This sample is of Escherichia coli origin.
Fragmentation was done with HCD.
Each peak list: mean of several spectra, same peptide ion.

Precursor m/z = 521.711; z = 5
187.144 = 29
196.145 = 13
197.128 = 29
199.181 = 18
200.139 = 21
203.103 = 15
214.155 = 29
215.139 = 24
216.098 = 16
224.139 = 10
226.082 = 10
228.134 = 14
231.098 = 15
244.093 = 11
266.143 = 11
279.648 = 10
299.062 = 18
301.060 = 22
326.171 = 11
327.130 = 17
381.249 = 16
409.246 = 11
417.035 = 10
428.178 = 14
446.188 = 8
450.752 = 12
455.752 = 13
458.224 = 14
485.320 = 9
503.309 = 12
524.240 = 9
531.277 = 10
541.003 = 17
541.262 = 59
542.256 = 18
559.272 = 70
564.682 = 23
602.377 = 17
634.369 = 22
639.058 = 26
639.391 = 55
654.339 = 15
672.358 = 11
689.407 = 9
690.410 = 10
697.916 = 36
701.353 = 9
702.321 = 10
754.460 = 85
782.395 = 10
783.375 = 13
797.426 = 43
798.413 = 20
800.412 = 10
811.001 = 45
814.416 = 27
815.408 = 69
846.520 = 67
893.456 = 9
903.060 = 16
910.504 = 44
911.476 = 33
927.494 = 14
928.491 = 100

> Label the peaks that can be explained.
634.37 y5, 797.43 y6 +Y, 697.92 y11^2, 754.46 y12^2 +I, 503.31 y12^3, 811.00 y13^2 +I, 541.00 y13^3, 846.52 y14^2 +A, 564.68 y14^3, 903.06 y15^2 +L, 602.38 y15^3, 215.14 b2 +LT, 458.22 b4 +EN, 559.27 b5 +T, 672.36 b6 +L, 800.41 b7 +Q, 200.14 y2-18, 689.41 y11-17^2, 197.13 b2-18, 326.17 b3-18, 541.26 b5-18, 187.14 a2, 531.28 a5, 203.10 int TE-28, 216.10 int NT, 226.08 int EN-18, 231.10 int TE, 244.09 int EN, 327.13 int YY, 446.19 int TENT, 485.32 int SRIK, 542.26 b5-18 13C

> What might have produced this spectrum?
#1 LTENTLQLAIISRIKLYYRPAK 0.99

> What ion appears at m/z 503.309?
m/z 503.309 is assigned as y12^3, that is, the last 12 residues (ISRIKLYYRPAK), charge 3+.